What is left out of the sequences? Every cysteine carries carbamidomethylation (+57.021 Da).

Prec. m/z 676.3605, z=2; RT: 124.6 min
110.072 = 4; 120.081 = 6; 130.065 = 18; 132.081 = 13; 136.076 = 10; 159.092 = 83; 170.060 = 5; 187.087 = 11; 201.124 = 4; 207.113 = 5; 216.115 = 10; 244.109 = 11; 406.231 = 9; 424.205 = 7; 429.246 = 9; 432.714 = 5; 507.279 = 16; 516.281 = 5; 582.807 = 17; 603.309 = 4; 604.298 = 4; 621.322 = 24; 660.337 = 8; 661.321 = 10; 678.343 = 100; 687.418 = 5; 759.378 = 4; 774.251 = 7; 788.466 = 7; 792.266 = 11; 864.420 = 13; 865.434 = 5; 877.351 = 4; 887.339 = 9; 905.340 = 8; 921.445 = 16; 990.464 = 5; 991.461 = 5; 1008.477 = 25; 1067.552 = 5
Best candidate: YATDLTSVVLNR
ID confidence: tentative, 60%
Alternative assignments: RKTTTSGSAVSEK [speculative, 15%]; anything else [speculative, 25%]
Observed mass: 1350.706 Da
Fragment ions (first sequence):
- 136.076: imm Y
- 207.113: a2
- 687.418: y6
- 788.466: y7

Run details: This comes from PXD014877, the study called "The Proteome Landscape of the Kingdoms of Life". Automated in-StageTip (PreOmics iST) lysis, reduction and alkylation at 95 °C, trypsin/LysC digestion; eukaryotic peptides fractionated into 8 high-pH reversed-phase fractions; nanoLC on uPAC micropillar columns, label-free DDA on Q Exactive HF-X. Sample details: organism: Gallus gallus; fraction: high-pH fraction 7. Enzymatic digestion was performed using trypsin. Tandem mass spectra were obtained by HCD.